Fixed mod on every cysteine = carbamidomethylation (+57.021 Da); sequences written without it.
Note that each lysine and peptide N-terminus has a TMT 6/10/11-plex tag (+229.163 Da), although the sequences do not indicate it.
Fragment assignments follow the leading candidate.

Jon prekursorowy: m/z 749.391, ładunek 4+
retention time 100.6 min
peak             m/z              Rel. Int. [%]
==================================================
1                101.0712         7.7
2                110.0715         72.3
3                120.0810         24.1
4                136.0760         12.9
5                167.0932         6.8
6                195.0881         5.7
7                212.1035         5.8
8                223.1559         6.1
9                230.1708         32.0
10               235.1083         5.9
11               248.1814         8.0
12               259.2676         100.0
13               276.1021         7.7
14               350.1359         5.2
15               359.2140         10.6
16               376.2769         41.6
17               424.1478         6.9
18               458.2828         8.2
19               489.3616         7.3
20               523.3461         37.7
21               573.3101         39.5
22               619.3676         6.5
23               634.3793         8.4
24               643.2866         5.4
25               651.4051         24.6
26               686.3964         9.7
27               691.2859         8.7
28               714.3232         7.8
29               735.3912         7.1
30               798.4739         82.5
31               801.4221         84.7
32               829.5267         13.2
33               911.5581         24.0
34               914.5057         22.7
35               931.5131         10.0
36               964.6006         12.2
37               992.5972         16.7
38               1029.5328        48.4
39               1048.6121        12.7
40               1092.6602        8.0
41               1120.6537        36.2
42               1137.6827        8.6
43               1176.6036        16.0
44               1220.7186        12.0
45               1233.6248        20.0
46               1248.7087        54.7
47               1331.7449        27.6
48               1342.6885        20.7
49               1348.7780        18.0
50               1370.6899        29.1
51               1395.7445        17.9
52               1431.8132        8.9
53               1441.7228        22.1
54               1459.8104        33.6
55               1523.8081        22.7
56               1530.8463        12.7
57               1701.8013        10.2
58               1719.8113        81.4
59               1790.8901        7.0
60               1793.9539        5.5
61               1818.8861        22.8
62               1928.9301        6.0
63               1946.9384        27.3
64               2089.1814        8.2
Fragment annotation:
  801.4221 b5
  798.4739 y4
  1719.8113 b13
  110.0715 immonium H
  1029.5328 b7
  376.2769 y1
  573.3101 b3
  523.3461 y2
  230.1708 cleaved tag
  1370.6899 b10
  1946.9384 b15
  651.4051 y3
  120.0810 immonium F
  911.5581 y5
  1818.8861 b14
  914.5057 b6
  1441.7228 b11
  1342.6885 a10
  1233.6248 b9
  1176.6036 b8
  136.0760 immonium Y
  1048.6121 y6
  359.2140 b1
  1701.8013 b13-H2O
  686.3964 b4
  634.3793 y3-NH3
  458.2828 b2
  101.0712 immonium Q
  1790.8901 a14
  167.0932 int GH-CO
  1928.9301 b15-H2O
  235.1083 int AY
  195.0881 int GH
  350.1359 int AYD
Top candidate: EVDLDLN[Deamidated]FGHAYDVQHIFQFK
Estimated confidence: almost certain
Modifications: deamidation on N7; Molecular formula: C134[13C]8H206N30[15N]2O39; Share of listed intensity explained: 64%; Cleavages seen: 19 of 20; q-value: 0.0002; Source protein: Uncharacterized protein YvlB (yvlB, O34628); Position in protein: 83-103; Species: Bacillus subtilis; Measured neutral mass: 2993.535 Da; Order not shown by the fragments: Y12-D13

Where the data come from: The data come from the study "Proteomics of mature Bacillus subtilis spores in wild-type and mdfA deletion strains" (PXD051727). This sample is of Bacillus subtilis PY79 origin. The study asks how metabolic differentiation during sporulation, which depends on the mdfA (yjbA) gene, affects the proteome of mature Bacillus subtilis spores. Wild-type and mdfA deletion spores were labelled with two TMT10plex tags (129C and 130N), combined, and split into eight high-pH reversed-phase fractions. Recorded for this sample: strain: PY79; material: mature spores; extract: high pH reversed-phase peptide fraction; fraction: 5. Proteolytic enzyme: trypsin. These spectra were measured on Orbitrap Fusion.